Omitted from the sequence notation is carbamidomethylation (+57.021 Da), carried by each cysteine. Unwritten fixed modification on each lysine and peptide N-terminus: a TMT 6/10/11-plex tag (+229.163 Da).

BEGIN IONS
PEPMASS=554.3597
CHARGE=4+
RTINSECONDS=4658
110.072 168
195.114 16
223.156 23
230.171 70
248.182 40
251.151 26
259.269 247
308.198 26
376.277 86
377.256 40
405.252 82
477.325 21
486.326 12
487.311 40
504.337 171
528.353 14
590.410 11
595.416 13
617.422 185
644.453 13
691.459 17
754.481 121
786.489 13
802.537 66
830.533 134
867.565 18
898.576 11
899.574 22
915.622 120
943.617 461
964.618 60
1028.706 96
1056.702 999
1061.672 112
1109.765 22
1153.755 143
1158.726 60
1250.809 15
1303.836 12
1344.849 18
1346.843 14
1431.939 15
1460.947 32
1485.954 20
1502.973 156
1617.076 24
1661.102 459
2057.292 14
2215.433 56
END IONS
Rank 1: KGWLIPPPLHLQK
Estimated confidence: 99%
Mods: only the fixed ones; Chemical formula: C99[13C]12H179N22[15N]3O21; Precursor error: +3.4 ppm; Share of listed intensity explained: 73%; Cleavages seen: 11 of 12; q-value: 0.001; Order not shown by the fragments: K1-G2
Identified fragments:
b5: 1056.702
b4: 943.617
y3: 617.422
y2: 504.337
H immonium: 110.072
b6: 1153.755
b3: 830.533
y4: 754.481
a4: 915.622
y7: 1061.672
a5: 1028.706
y1: 376.277
IPPP internal: 405.252
cleaved tag: 230.171
a3: 802.537
y8: 1158.726
y6: 964.618
y2-NH3: 487.311
b9: 1460.947
LH internal: 251.151
IPP internal: 308.198
LH-CO internal: 223.156
y5: 867.565
PP internal: 195.114
b7: 1250.809
b2: 644.453
y2-H2O: 486.326

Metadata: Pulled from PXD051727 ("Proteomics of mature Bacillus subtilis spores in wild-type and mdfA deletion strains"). Sample source (organism): Bacillus subtilis PY79. Protein cleavage by trypsin. Spectra from Orbitrap Fusion.